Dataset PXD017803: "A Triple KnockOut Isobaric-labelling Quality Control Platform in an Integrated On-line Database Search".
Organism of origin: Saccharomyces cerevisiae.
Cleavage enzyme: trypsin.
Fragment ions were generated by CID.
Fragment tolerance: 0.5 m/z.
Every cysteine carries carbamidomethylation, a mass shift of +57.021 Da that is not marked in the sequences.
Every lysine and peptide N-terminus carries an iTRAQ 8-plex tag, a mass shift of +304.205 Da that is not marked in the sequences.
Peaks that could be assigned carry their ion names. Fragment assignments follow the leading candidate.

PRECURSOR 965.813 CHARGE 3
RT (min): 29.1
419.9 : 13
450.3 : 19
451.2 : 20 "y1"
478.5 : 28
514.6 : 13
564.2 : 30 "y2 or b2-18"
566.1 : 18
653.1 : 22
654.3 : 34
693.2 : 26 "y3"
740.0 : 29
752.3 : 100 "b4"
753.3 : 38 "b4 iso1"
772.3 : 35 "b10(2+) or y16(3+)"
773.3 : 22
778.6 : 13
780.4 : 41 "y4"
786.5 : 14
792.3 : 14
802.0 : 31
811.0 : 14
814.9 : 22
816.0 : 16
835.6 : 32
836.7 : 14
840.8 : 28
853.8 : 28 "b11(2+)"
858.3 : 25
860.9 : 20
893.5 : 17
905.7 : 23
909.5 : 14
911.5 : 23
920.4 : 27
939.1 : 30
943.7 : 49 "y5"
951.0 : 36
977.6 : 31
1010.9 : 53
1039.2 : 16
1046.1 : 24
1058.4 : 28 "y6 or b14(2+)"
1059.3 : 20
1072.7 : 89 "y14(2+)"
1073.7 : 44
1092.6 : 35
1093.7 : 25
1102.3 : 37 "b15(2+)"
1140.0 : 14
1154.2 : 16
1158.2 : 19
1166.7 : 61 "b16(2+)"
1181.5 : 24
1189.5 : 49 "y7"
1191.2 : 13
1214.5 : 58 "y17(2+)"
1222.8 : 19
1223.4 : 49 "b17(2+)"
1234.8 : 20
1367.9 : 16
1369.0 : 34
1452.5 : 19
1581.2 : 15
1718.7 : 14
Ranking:
- YNAVPEWQNHYMDYSELK: confident, 99%
Molecular formula: C118[13C]14H191N31[15N]2O38S | Calculated mass: 2894.4159 Da | Share of listed intensity explained: 41% | Source protein: Low-affinity phosphate transporter PHO90 (PHO90, P39535) | Protein positions: 9-26 | Measured neutral mass: 2894.417 Da | Residues whose order the peaks leave open: N2-V4, P5-Y11, M12-D13